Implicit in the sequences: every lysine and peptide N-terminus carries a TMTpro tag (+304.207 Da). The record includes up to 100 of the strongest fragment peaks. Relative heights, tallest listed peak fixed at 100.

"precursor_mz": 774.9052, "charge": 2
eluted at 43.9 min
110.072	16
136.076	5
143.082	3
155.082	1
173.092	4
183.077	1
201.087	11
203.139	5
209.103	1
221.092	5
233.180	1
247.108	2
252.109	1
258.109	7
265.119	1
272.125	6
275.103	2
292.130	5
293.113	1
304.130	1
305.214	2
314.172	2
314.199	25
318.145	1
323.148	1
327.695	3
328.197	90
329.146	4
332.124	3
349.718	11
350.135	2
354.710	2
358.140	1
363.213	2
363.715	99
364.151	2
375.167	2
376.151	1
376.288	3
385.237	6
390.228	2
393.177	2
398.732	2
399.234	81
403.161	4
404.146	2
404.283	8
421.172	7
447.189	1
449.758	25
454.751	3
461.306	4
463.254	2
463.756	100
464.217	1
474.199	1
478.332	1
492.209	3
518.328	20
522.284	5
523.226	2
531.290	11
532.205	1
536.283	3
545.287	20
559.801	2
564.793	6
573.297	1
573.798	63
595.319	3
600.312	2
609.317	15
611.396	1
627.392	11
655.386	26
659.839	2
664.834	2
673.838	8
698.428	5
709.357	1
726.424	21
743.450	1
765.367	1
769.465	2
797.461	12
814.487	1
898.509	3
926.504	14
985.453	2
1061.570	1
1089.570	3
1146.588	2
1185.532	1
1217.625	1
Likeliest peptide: VGGHAAEYGAEAL
ID confidence: 99%
PTMs: only the fixed ones; Mass error: +3.5 ppm; Intensity explained: 62%; Bonds covered: 12 of 12; Neutral mass: 1547.796 Da; Cleavage: one end was not made by the enzyme; Order not shown by the fragments: none
Peak assignments: 203.139 = y2 | 404.283 = b1 | 461.306 = b2 | 518.328 = b3 | 655.386 = b4 | 726.424 = b5 | 797.461 = b6 | 399.234 = b6^2 | 926.504 = b7 | 463.756 = b7^2 | 1089.570 = b8 | 545.287 = b8^2 | 1146.588 = b9 | 573.798 = b9^2 | 1217.625 = b10 | 609.317 = b10^2 | 673.838 = b11^2 | 709.357 = b12^2 | 314.172 = y3-H2O | 390.228 = b6-H2O^2 | 454.751 = b7-H2O^2 | 536.283 = b8-H2O^2 | 564.793 = b9-H2O^2 | 600.312 = b10-H2O^2 | 664.834 = b11-H2O^2 | 376.288 = a1 | 627.392 = a4 | 698.428 = a5 | 769.465 = a6 | 898.509 = a7 | 1061.570 = a8 | 143.082 = internal AA | 173.092 = internal AE-CO | 183.077 = internal AE-H2O | 201.087 = internal AE | 209.103 = internal HA | 221.092 = internal YG | 252.109 = internal GGH | 258.109 = internal GAE | 265.119 = internal EY-CO | 272.125 = internal AAE | 275.103 = internal EY-H2O | 292.130 = internal YGA | 293.113 = internal EY | 323.148 = internal GGHA | 329.146 = internal GAEA | 332.124 = internal EYG-H2O | 350.135 = internal EYG | 364.151 = internal AEY | 421.172 = internal AEYG | 110.072 = Imm-H | 136.076 = Imm-Y | 305.214 = tag ion

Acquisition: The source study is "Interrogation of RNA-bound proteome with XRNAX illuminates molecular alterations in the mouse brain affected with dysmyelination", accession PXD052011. Source species: Mus musculus. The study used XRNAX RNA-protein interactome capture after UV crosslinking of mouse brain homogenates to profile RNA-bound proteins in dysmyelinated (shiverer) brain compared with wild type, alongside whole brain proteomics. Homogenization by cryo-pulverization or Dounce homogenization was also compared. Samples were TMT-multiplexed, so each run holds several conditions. The sample: material: whole brain. The proteins had been digested by trypsin. MS2 spectra: HCD, acquired on Q Exactive HF-X.